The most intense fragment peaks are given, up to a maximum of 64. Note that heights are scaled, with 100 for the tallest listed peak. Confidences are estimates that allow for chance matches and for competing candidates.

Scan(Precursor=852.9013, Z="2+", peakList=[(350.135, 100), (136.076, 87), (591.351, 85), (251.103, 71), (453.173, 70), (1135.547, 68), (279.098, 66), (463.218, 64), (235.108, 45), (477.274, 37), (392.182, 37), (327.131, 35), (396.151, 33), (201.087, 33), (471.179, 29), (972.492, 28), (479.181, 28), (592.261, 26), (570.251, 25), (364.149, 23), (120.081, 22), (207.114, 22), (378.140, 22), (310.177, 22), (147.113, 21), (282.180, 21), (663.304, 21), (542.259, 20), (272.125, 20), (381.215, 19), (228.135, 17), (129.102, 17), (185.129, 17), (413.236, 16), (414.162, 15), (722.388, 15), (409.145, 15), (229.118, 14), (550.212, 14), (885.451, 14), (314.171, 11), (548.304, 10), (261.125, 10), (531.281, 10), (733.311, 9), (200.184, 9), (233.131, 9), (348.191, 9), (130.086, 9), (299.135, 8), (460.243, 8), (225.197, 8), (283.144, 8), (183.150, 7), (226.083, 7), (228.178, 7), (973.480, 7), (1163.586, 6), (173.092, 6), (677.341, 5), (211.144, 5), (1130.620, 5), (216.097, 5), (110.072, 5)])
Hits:
* [-17.0265]-QNTSGVYSYMPLAYK [confident]
Mods: cyclisation to pyroglutamate on the N-terminus
Intensity explained: 57%
Backbone bonds with an ion: 12 of 14
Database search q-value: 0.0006
From protein: Proline--tRNA ligase (proS, O31755)
Position in protein: 34-48
Observed mass: 1703.788 Da
Annotation: y1 = 147.11 | y2 = 310.18 | y3 = 381.22 | y5 = 591.35 | y6 = 722.39 | y7 = 885.45 | y8 = 972.49 | y9 = 1135.55 | b2 = 226.08 | b3 = 327.13 | b4 = 414.16 | b5 = 471.18 | b6 = 570.25 | b7 = 733.31 | y1-H2O = 129.10 | y1-NH3 = 130.09 | y4-NH3 = 477.27 | b4-H2O = 396.15 | b5-H2O = 453.17 | a3 = 299.14 | a6 = 542.26 | int PL-CO = 183.15 | int LA = 185.13 | int AY-CO = 207.11 | int PL = 211.14 | int NT = 216.10 | int AY = 235.11 | int YS = 251.10 | int PLA = 282.18 | int LAY = 348.19 | immonium Y = 136.08

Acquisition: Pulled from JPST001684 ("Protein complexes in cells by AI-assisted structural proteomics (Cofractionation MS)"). The sample was sourced from Bacillus subtilis subsp. subtilis str. 168. Experimental condition: strain: 168. Enzymatic digestion was performed using trypsin. The measurements were made on Q Exactive.